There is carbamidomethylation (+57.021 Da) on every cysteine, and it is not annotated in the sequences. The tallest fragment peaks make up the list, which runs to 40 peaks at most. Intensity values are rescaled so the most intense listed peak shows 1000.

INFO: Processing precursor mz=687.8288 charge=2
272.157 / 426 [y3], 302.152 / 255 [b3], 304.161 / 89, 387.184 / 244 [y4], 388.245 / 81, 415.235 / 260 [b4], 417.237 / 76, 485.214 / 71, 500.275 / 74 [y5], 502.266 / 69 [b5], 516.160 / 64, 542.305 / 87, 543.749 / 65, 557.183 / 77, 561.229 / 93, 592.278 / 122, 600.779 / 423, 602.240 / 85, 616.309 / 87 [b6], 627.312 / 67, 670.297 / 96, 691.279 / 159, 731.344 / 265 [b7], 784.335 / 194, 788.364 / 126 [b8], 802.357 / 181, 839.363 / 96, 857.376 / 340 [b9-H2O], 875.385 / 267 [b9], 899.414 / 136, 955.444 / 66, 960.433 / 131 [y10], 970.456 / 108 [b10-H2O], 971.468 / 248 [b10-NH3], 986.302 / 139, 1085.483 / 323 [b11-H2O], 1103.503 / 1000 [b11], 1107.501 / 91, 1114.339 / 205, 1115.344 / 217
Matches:
1) MAVISNDGSIDPVG - 0.99
Mods: none | Molecular formula: C57H95N15O22S | Monoisotopic mass: 1373.6497 Da | Matched intensity: 59% | Cleavages seen: 9 of 13 | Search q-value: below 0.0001 | Source protein: Transcription termination/antitermination protein NusA (nusA, A0A0H3C3M7) | Taxon: Caulobacter vibrioides | Specificity: one end was not made by the enzyme

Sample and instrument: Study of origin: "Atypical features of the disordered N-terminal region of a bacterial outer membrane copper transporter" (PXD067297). The sample comes from Caulobacter vibrioides NA1000. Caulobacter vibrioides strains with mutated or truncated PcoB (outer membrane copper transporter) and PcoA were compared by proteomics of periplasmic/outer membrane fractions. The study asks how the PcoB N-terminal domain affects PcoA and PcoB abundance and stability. Conditions of this sample: strain: NA1000; medium: PYE. Proteins were proteolysed with trypsin. What were the spectra measured on? timsTOF Pro.